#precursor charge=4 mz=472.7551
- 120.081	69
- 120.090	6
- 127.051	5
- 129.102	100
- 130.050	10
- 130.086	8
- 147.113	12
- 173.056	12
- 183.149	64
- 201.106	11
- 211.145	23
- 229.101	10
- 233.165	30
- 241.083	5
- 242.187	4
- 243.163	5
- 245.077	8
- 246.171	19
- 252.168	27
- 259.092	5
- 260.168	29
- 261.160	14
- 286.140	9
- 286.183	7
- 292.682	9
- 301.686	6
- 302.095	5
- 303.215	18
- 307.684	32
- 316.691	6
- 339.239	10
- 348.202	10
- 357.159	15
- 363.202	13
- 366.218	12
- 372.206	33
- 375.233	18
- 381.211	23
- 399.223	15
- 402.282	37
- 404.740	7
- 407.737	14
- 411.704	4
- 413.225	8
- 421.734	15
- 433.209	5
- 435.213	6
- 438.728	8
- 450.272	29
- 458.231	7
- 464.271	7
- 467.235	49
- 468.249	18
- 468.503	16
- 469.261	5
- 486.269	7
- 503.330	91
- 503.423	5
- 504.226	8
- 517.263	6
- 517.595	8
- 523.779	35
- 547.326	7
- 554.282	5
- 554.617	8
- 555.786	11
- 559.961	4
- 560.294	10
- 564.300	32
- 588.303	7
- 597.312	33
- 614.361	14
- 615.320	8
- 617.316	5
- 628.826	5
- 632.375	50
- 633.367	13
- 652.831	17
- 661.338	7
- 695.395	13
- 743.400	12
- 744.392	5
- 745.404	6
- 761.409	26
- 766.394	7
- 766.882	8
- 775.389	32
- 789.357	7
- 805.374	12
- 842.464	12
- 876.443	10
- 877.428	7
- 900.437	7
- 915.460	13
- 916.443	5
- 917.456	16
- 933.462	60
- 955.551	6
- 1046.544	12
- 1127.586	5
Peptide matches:
1. PIKPMQFLGDEETVRK, probability 99%
Modified residues: none
Elemental formula: C84H138N22O25S
Calculated monoisotopic mass: 1886.9924 Da
Precursor error: -0.6 ppm
Intensity explained: 80%
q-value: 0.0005
Assignments:
120.081,imm(F)
129.102,y1-H2O
130.086,y1-NH3
147.113,y1
173.056,GD internal
183.149,a2
201.106,PM-CO internal
211.145,b2
229.101,PM internal
233.165,FL-CO internal
241.083,EE-H2O internal
242.187,IK internal
243.163,y4-H2O^2
245.077,DE internal
252.168,y4^2
259.092,EE internal
261.160,FL internal
286.140,LGD internal
286.183,y2-NH3
303.215,y2
307.684,y5-H2O^2
316.691,y5^2
339.239,b3
348.202,b6^2
357.159,PMQ internal
372.206,y6-H2O^2
381.211,y6^2
402.282,y3
413.225,b7-NH3^2
421.734,b7^2
433.209,FLGD internal
438.728,y7^2
458.231,y8-H2O^2
467.235,y8^2
468.249,prec-H2O^4
468.503,prec-NH3^4
486.269,ETVR internal
503.330,y4
504.226,PMQF internal
517.263,y13^3
517.595,y13^3 iso1
523.779,y9^2
555.786,b10-NH3^2
559.961,y14^3
564.300,b10^2
588.303,y10-H2O^2
597.312,y10^2
614.361,y5-H2O
617.316,PMQFL internal
628.826,b11^2
632.375,y5
652.831,y11-NH3^2
661.338,y11^2
695.395,b6
743.400,y6-H2O
744.392,y6-NH3
761.409,y6
766.394,y13-H2O^2
766.882,y13-NH3^2
775.389,y13^2
842.464,b7
876.443,y7
915.460,y8-H2O
916.443,y8-NH3
933.462,y8
955.551,b8
1046.544,y9
1127.586,b10

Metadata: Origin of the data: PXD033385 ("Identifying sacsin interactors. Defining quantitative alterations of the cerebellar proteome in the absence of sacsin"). Species in the dataset: Homo sapiens and Mus musculus. Conditions of this sample: strain: C57BL/6; material: cerebellum; genotype: wild type; extract: whole tissue lysate (8 M urea); method: Orbitrap Exploris 480. Protease for the digest: trypsin. For these spectra the fragmentation method was HCD.